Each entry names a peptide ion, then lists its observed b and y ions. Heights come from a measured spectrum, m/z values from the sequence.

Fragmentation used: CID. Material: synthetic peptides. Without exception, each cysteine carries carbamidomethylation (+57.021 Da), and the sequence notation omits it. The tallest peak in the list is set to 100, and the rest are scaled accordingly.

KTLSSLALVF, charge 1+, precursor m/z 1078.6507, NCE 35
343.234 / 1 = b3
378.239 / 1 = y3
430.266 / 1 = b4
449.276 / 1 = y4
517.298 / 1 = b5
562.360 / 1 = y5
630.382 / 5 = b6
649.392 / 1 = y6
701.419 / 9 = b7
736.424 / 1 = y7
814.503 / 31 = b8
849.508 / 1 = y8
913.572 / 100 = b9
950.556 / 1 = y9

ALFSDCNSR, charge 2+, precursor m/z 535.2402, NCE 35
175.119 / 1 = y1
185.128 / 7 = b2
262.151 / 2 = y2
326.129 / 1 = y5(2+)
332.197 / 9 = b3
369.645 / 1 = y6(2+)
376.194 / 2 = y3
419.229 / 4 = b4
443.180 / 100 = y7(2+)
499.722 / 4 = y8(2+)
651.252 / 14 = y5
694.286 / 2 = b6
738.284 / 39 = y6
808.329 / 1 = b7
885.352 / 40 = y7
895.361 / 1 = b8

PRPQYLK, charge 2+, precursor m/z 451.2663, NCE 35
147.113 / 5 = y1
240.140 / 1 = b4(2+)
254.161 / 9 = b2
260.197 / 3 = y2
276.163 / 1 = y4(2+)
351.214 / 2 = b3
378.214 / 6 = b6(2+)
402.740 / 3 = y6(2+)
423.260 / 100 = y3
479.272 / 3 = b4
551.319 / 4 = y4
642.336 / 9 = b5
648.372 / 9 = y5
755.420 / 20 = b6
804.473 / 1 = y6

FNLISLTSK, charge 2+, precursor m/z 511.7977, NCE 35
147.113 / 1 = y1
234.145 / 5 = y2
262.119 / 68 = b2
268.158 / 1 = y5(2+)
324.700 / 1 = y6(2+)
335.193 / 7 = y3
375.203 / 45 = b3
381.242 / 2 = y7(2+)
438.263 / 1 = y8(2+)
448.277 / 9 = y4
488.287 / 20 = b4
535.309 / 100 = y5
575.319 / 3 = b5
648.393 / 98 = y6
688.403 / 2 = b6
761.477 / 100 = y7
789.451 / 1 = b7
875.520 / 8 = y8
876.483 / 3 = b8

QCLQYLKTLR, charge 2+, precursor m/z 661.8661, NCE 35
288.203 / 19 = y2
289.096 / 16 = b2
315.719 / 2 = y5(2+)
389.251 / 89 = y3
397.250 / 4 = y6(2+)
402.181 / 23 = b3
461.279 / 9 = y7(2+)
517.346 / 88 = y4
518.268 / 29 = b8(2+)
530.239 / 10 = b4
597.837 / 41 = y9(2+)
630.430 / 84 = y5
693.302 / 3 = b5
793.493 / 100 = y6
806.387 / 16 = b6
921.552 / 61 = y7
934.482 / 9 = b7
1034.636 / 59 = y8
1035.529 / 28 = b8
1148.613 / 12 = b9
1194.666 / 3 = y9

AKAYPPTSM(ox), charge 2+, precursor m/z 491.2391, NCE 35
166.053 / 2 = y1
200.139 / 1 = b2
253.085 / 3 = y2
266.150 / 1 = b5(2+)
271.176 / 1 = b3
354.133 / 1 = y3
365.200 / 1 = b7(2+)
408.716 / 1 = b8(2+)
434.240 / 81 = b4
451.186 / 10 = y4
455.721 / 1 = y8(2+)
531.293 / 8 = b5
548.238 / 100 = y5
628.345 / 1 = b6
711.302 / 2 = y6
729.393 / 3 = b7
782.339 / 3 = y7
816.425 / 4 = b8
910.434 / 1 = y8

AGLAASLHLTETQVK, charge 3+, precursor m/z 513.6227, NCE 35
147.113 / 1 = y1
187.624 / 1 = y3(2+)
238.147 / 1 = y4(2+)
242.150 / 11 = b3
246.181 / 1 = y2
313.187 / 8 = b4
361.203 / 1 = b8(2+)
374.240 / 1 = y3
384.224 / 4 = b5
409.735 / 1 = y7(2+)
417.745 / 1 = b9(2+)
468.269 / 3 = b10(2+)
471.256 / 39 = b6
475.287 / 1 = y4
478.264 / 2 = y8(2+)
532.790 / 1 = b11(2+)
534.806 / 6 = y9(2+)
578.322 / 14 = y10(2+)
583.314 / 1 = b12(2+)
584.340 / 1 = b7
604.330 / 5 = y5
647.344 / 1 = b13(2+)
649.359 / 100 = y12(2+)
696.878 / 1 = b14(2+)
705.901 / 11 = y13(2+)
721.399 / 1 = b8
734.412 / 14 = y14(2+)
818.462 / 1 = y7
834.483 / 1 = b9
935.531 / 1 = b10
955.521 / 1 = y8
1064.573 / 1 = b11
1165.621 / 1 = b12

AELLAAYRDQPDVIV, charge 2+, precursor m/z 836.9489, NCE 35
314.171 / 1 = b3
330.239 / 1 = y3
427.255 / 1 = b4
444.751 / 1 = b8(2+)
445.266 / 1 = y4
471.256 / 1 = y8(2+)
498.292 / 2 = b5
502.264 / 1 = b9(2+)
542.318 / 21 = y5
566.293 / 2 = b10(2+)
569.329 / 4 = b6
588.306 / 1 = y10(2+)
614.820 / 1 = b11(2+)
623.825 / 1 = y11(2+)
670.377 / 1 = y6
672.333 / 11 = b12(2+)
680.367 / 1 = y12(2+)
721.867 / 100 = b13(2+)
732.393 / 3 = b7
736.909 / 1 = y13(2+)
778.409 / 68 = b14(2+)
785.404 / 2 = y7
801.430 / 1 = y14(2+)
888.494 / 6 = b8
941.505 / 5 = y8
1003.521 / 3 = b9
1104.568 / 6 = y9
1131.579 / 51 = b10
1175.605 / 5 = y10
1228.632 / 1 = b11
1246.643 / 3 = y11
1343.659 / 2 = b12
1359.727 / 1 = y12
1442.727 / 14 = b13
1472.811 / 1 = y13
1555.812 / 1 = b14

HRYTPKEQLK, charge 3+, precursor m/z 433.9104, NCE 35
147.113 / 15 = y1
229.119 / 2 = b3(2+)
259.153 / 1 = y4(2+)
260.197 / 7 = y2
279.643 / 10 = b4(2+)
294.167 / 10 = b2
328.169 / 5 = b5(2+)
371.727 / 33 = y6(2+)
388.255 / 13 = y3
392.217 / 21 = b6(2+)
422.250 / 100 = y7(2+)
456.738 / 18 = b7(2+)
457.231 / 6 = b3
503.782 / 16 = y8(2+)
517.298 / 24 = y4
520.767 / 17 = b8(2+)
558.278 / 25 = b4
577.309 / 68 = b9(2+)
581.833 / 6 = y9(2+)
645.393 / 8 = y5
655.331 / 2 = b5
742.446 / 8 = y6
783.426 / 4 = b6
843.493 / 1 = y7
912.469 / 2 = b7
1006.557 / 1 = y8

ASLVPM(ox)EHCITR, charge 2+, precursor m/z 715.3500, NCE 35
272.160 / 7 = b3
276.167 / 1 = y2
371.229 / 8 = b4
389.251 / 1 = y3
408.195 / 1 = y6(2+)
441.213 / 1 = b8(2+)
468.282 / 1 = b5
481.713 / 1 = y7(2+)
521.228 / 2 = b9(2+)
530.239 / 75 = y8(2+)
549.281 / 5 = y4
577.770 / 1 = b10(2+)
579.773 / 17 = y9(2+)
615.317 / 1 = b6
628.294 / 1 = b11(2+)
636.315 / 5 = y10(2+)
679.831 / 3 = y11(2+)
686.340 / 7 = y5
744.360 / 1 = b7
815.383 / 4 = y6
881.419 / 3 = b8
962.418 / 2 = y7
1041.449 / 2 = b9
1059.471 / 100 = y8
1154.533 / 2 = b10
1158.539 / 2 = y9
1255.581 / 1 = b11
1271.624 / 1 = y10

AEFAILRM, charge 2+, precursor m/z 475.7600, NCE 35
150.058 / 18 = y1
201.087 / 37 = b2
302.186 / 1 = y5(2+)
306.159 / 33 = y2
348.155 / 24 = b3
375.720 / 40 = y6(2+)
401.235 / 98 = b7(2+)
419.193 / 100 = b4
419.243 / 100 = y3
440.241 / 2 = y7(2+)
532.277 / 81 = b5
532.328 / 81 = y4
603.365 / 39 = y5
645.361 / 27 = b6
750.433 / 89 = y6
801.462 / 78 = b7
879.476 / 1 = y7

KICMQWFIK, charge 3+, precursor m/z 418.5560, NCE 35
147.113 / 12 = y1
204.136 / 3 = y3(2+)
242.186 / 7 = b2
260.197 / 16 = y2
267.132 / 3 = b4(2+)
297.176 / 15 = y4(2+)
331.162 / 55 = b5(2+)
361.205 / 12 = y5(2+)
402.217 / 63 = b3
407.265 / 61 = y3
424.201 / 3 = b6(2+)
426.725 / 5 = y6(2+)
497.736 / 16 = b7(2+)
506.741 / 9 = y7(2+)
533.257 / 31 = b4
554.278 / 25 = b8(2+)
563.283 / 6 = y8(2+)
593.345 / 100 = y4
661.316 / 18 = b5
721.403 / 10 = y5
847.395 / 2 = b6
994.464 / 3 = b7
1012.474 / 1 = y7

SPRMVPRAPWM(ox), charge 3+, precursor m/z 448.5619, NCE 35
166.053 / 20 = y1
171.100 / 1 = b3(2+)
185.092 / 2 = b2
236.620 / 3 = b4(2+)
286.155 / 7 = b5(2+)
334.681 / 1 = b6(2+)
338.665 / 1 = y5(2+)
341.193 / 1 = b3
352.133 / 4 = y2
387.192 / 11 = y6(2+)
412.732 / 15 = b7(2+)
436.726 / 2 = y7(2+)
448.250 / 1 = b8(2+)
449.185 / 1 = y3
472.234 / 3 = b4
496.777 / 4 = b9(2+)
502.246 / 1 = y8(2+)
520.222 / 3 = y4
571.302 / 5 = b5
580.297 / 1 = y9(2+)
589.816 / 100 = b10(2+)
668.355 / 1 = b6
676.324 / 1 = y5
773.376 / 9 = y6
824.456 / 1 = b7

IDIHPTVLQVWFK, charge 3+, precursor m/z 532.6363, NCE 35
229.118 / 19 = b2
240.134 / 1 = b4(2+)
240.634 / 1 = y3(2+)
288.661 / 1 = b5(2+)
290.168 / 7 = y4(2+)
294.181 / 10 = y2
339.184 / 6 = b6(2+)
342.202 / 1 = b3
354.197 / 11 = y5(2+)
388.719 / 14 = b7(2+)
410.739 / 47 = y6(2+)
445.261 / 41 = b8(2+)
460.274 / 2 = y7(2+)
479.261 / 22 = b4
480.261 / 48 = y3
509.290 / 54 = b9(2+)
510.797 / 2 = y8(2+)
559.324 / 76 = y9(2+)
576.314 / 1 = b5
579.329 / 88 = y4
651.864 / 7 = b11(2+)
677.362 / 8 = b6
707.388 / 100 = y5
725.398 / 10 = b12(2+)
776.430 / 92 = b7
820.472 / 28 = y6
889.514 / 21 = b8
919.540 / 7 = y7
1017.573 / 12 = b9
1020.588 / 1 = y8
1116.641 / 3 = b10
1117.641 / 20 = y9
1254.699 / 1 = y10
1302.720 / 1 = b11